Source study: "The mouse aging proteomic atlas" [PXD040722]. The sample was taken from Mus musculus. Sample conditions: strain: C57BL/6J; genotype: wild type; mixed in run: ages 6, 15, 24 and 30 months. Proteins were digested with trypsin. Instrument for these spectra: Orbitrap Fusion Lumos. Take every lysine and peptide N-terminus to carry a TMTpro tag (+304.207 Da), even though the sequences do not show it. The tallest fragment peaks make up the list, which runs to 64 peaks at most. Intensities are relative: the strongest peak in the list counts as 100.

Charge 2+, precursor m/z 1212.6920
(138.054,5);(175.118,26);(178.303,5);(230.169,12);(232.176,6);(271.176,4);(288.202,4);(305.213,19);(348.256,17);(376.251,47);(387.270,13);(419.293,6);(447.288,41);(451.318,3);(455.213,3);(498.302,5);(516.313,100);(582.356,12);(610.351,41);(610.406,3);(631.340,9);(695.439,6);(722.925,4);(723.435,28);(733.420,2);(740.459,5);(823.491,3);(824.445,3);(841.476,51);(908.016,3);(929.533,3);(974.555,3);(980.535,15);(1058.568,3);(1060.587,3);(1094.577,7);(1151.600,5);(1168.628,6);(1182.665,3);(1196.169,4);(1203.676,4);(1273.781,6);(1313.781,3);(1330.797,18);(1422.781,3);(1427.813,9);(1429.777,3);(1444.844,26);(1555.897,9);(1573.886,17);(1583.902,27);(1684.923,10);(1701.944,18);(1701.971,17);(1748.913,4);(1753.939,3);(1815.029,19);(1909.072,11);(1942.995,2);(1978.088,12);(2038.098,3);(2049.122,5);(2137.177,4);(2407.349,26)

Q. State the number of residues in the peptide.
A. A total of 16 residues.

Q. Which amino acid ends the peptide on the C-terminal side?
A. Arginine [R].

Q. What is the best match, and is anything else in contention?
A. AAYLQENGKPLDEVLR
Confidence: high
Alternative assignments: none close

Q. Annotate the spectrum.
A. y1 175.118 | y2 288.202 | y3 387.270 | y4 516.313 | y5 631.340 | y7 841.476 | y8 1273.781 | y9 1330.797 | y10 1444.844 | y10^2 722.925 | y11 1573.886 | y12 1701.944 | y13 1815.029 | y13^2 908.016 | y14 1978.088 | y15 2049.122 | b1 376.251 | b2 447.288 | b3 610.351 | b4 723.435 | b6 980.535 | b7 1094.577 | b8 1151.600 | b9 1583.902 | b12 1909.072 | b13 2038.098 | b14 2137.177 | y2-NH3 271.176 | y4-H2O 498.302 | y7-NH3 824.445 | y9-NH3 1313.781 | y10-NH3 1427.813 | y12-NH3 1684.923 | b14-NH3^2 1060.587 | a1 348.256 | a2 419.293 | a3 582.356 | a4 695.439 | a9 1555.897 | p-H2O^2 1203.676 | PLDE internal 455.213 | intact tag 305.213

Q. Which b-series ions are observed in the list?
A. b1, b2, b3, b4, b6, b7, b8, b9, b12, b13 and b14.

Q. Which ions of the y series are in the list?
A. y1, y2, y3, y4, y5, y7, y8, y9, y10, y11, y12, y13, y14 and y15.